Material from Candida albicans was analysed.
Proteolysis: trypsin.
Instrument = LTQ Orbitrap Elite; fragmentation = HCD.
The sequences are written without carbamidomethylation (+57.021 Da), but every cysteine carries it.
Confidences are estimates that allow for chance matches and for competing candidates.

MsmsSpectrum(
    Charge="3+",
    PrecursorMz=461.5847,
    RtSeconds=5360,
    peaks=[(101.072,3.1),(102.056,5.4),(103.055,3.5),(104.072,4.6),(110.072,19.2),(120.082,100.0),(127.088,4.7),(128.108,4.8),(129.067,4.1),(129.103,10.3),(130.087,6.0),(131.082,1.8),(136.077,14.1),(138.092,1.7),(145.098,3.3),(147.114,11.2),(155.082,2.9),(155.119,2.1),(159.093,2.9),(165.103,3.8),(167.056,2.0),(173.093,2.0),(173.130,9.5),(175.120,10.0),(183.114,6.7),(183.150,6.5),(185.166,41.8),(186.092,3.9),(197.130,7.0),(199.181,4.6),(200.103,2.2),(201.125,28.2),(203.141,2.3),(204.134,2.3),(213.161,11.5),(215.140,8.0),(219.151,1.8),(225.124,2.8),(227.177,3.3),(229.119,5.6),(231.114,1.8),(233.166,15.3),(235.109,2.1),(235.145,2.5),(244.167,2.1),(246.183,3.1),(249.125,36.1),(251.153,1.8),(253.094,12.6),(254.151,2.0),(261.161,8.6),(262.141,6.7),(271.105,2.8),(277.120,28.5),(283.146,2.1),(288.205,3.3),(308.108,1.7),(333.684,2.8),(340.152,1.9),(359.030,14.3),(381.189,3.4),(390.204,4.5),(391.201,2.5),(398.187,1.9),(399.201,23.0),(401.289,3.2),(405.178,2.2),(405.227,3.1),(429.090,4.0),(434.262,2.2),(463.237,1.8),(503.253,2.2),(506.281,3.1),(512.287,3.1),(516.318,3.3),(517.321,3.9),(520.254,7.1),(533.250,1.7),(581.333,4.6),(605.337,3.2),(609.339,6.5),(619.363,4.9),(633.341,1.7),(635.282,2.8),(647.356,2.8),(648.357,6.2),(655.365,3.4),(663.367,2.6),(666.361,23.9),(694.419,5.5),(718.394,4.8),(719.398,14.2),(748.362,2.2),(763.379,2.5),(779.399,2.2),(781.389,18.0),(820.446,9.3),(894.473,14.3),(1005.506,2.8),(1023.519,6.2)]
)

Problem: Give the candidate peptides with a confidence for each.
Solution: VLFEIDGPIHDK
Estimated probability: 99%

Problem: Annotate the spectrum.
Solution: 147.114: y1; 262.141: y2; 399.201: y3; 200.103: y3^2; 512.287: y4; 609.339: y5; 666.361: y6; 333.684: y6^2; 781.389: y7; 391.201: y7^2; 894.473: y8; 1023.519: y9; 213.161: b2; 129.103: y1-H2O; 130.087: y1-NH3; 381.189: y3-H2O; 763.379: y7-H2O; 1005.506: y9-H2O; 503.253: y9-H2O^2; 185.166: a2; 127.088: int GP-CO; 155.082: int GP; 201.125: int ID-CO; 229.119: int ID; 233.166: int LF-CO; 249.125: int FE-CO; 251.153: int IH; 253.094: int HD; 261.161: int LF; 277.120: int FE; 390.204: int LFE; 405.227: int GPIH; 102.056: imm(E); 110.072: imm(H); 120.082: imm(F)